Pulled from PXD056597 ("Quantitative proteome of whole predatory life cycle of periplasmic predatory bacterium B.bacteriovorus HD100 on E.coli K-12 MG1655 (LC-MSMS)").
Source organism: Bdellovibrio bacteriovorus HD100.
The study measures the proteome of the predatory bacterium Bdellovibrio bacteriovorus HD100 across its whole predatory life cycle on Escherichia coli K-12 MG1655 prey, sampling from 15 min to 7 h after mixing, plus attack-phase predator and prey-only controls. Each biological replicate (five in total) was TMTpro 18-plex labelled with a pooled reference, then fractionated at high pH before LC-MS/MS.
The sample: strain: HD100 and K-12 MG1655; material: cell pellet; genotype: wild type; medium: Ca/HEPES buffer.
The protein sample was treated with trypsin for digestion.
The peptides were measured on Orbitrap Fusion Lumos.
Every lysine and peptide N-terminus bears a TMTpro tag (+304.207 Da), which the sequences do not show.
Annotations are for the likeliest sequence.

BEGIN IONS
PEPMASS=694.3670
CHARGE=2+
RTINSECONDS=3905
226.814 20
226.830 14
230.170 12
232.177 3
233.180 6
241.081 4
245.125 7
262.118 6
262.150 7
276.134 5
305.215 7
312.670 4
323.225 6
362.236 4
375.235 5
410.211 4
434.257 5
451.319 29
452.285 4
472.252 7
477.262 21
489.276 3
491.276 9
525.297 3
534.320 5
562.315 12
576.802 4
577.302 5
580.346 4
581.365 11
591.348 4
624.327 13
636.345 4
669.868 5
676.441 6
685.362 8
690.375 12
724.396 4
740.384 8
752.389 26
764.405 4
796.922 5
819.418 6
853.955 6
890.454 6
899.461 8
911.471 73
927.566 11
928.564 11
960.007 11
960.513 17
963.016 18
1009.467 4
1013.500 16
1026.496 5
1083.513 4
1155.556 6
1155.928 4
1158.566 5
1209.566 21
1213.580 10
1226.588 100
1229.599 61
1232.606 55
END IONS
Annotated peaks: 262.15 y2 | 375.24 y3 | 489.28 y4 | 636.35 y5 | 764.41 y6 | 911.47 y7 | 1026.50 y8 | 362.24 b1 | 477.26 b2 | 624.33 b3 | 752.39 b4 | 899.46 b5 | 1013.50 b6 | 245.13 y2-NH3 | 472.25 y4-NH3 | 1009.47 y8-NH3 | 724.40 a4 | 685.36 precursor-H2O 2+ | 305.22 whole tag
Sequences that fit:
#1 GDFQFNISR - 99%
Modified residues: only the fixed ones; Calculated monoisotopic mass: 1386.7217 Da; Precursor error: -1.6 ppm; Cleavages seen: 7 of 8; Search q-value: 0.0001; Protein: Beta-galactosidase (lacZ, P00722); Protein positions: 954-962; Measured neutral mass: 1386.719 Da